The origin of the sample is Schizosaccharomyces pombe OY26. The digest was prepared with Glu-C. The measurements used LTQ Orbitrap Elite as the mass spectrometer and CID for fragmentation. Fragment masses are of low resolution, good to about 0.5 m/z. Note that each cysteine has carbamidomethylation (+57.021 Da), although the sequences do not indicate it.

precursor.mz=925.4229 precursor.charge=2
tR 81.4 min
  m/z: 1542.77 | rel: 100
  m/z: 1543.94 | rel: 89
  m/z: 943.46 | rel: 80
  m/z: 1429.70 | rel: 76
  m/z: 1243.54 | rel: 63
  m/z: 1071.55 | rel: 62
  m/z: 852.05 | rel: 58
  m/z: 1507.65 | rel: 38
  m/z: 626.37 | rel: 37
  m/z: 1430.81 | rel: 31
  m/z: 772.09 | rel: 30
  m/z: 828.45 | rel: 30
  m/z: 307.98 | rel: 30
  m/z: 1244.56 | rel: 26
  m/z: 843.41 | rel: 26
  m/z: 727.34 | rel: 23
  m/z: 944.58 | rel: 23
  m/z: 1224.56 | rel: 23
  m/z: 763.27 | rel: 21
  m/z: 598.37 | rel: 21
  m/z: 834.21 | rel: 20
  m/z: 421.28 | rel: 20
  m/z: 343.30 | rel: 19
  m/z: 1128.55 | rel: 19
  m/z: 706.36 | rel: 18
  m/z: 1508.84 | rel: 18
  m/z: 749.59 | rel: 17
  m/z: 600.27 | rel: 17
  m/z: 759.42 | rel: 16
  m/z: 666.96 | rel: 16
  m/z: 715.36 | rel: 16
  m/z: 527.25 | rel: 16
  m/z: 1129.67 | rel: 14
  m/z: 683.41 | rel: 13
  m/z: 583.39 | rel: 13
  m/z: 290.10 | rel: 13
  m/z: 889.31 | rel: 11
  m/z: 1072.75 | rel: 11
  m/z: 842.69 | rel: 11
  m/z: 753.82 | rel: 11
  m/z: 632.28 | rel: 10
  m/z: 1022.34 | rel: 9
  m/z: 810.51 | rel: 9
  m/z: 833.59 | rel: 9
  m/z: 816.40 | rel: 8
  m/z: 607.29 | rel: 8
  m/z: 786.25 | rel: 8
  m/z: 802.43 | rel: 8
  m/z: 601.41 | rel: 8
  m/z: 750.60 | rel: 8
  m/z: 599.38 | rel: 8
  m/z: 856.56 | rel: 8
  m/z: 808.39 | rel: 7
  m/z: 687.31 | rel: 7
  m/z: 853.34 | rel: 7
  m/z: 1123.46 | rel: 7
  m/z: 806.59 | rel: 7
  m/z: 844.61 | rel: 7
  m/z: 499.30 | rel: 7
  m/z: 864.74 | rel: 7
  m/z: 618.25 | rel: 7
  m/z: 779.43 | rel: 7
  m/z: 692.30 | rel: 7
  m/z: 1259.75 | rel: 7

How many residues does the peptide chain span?
The peptide has 16 residues.

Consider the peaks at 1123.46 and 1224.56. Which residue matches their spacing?
They sit 101.10 apart, and that matches threonine (T) (residue mass 101.05).

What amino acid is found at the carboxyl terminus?
It is glutamate (E).

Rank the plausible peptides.
VSRPSVTTDQGDWLCE
Reliability: 99%

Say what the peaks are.
| m/z | ion |
|---|---|
| 1542.77 | b14 |
| 1543.94 | b14 13C |
| 943.46 | b9 |
| 1429.70 | b13 |
| 1243.54 | b12 |
| 1071.55 | b10 |
| 852.05 | b15(2+) |
| 1507.65 | y13 |
| 626.37 | b6 |
| 1430.81 | b13 13C |
| 772.09 | b14(2+) |
| 828.45 | b8 |
| 307.98 | y2 |
| 1244.56 | b12 13C |
| 727.34 | b7 |
| 944.58 | b9 13C |
| 1224.56 | y10 |
| 598.37 | a6 |
| 421.28 | y3 |
| 343.30 | b3 |
| 1128.55 | b11 |
| 1508.84 | y13 13C |
| 715.36 | b13(2+) |
| 527.25 | b5 |
| 1129.67 | b11 13C |
| 290.10 | y2-18 |
| 889.31 | y7-18 |
| 1022.34 | y8 |
| 810.51 | b8-18 |
| 607.29 | y4 |
| 1123.46 | y9 |
| 499.30 | a5 |
| 779.43 | y6 |

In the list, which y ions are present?
y2, y3, y4, y6, y8, y9, y10 and y13.

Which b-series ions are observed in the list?
b3, b5, b6, b7, b8, b9, b10, b11, b12, b13, b14 and b15.

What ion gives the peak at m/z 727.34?
The ion observed at m/z 727.34 is b7. It represents the first 7 residues (VSRPSVT), charge 1+.